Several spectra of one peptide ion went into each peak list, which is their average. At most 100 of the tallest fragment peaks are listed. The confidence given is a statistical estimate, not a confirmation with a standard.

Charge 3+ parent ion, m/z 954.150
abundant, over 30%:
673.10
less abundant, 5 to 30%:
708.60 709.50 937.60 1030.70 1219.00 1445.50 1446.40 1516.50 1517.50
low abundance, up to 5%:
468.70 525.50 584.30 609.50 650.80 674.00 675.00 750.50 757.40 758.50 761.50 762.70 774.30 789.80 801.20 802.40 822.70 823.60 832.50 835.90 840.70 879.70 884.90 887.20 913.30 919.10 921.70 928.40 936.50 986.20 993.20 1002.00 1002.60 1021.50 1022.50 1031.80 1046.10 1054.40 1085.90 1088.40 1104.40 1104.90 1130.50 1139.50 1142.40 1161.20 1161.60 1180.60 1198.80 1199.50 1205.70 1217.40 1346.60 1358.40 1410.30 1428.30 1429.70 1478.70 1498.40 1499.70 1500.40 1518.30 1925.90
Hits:
1. Q(pyro)LAEDNFGETEEVAPPTLRPVPPVSGK (secure)
Modified residues: cyclisation to pyroglutamate on Q1
Elemental formula: C127H198N32O43
Share of listed intensity explained: 73%
Bonds covered: 12 of 26
Species: Escherichia coli
Peak assignments:
m/z 468.70: y9^2
m/z 525.50: y10^2
m/z 584.30: y6
m/z 673.10: y13^2
m/z 708.60: y14^2
m/z 801.20: b7
m/z 822.70: y16^2
m/z 879.70: y25^3
m/z 937.60: y18^2
m/z 1021.50: y20-18^2
m/z 1030.70: y20^2
m/z 1088.40: b10
m/z 1139.50: b21^2
m/z 1161.60: y22^2
m/z 1199.50: b11-18
m/z 1219.00: y23^2
m/z 1445.50: b13
m/z 1446.40: b13 iso1
m/z 1516.50: b14
m/z 1517.50: b14 iso1

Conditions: Sample: Escherichia coli. Fragmentation | CID. Low-resolution MS/MS; allow 0.5 m/z on fragment masses.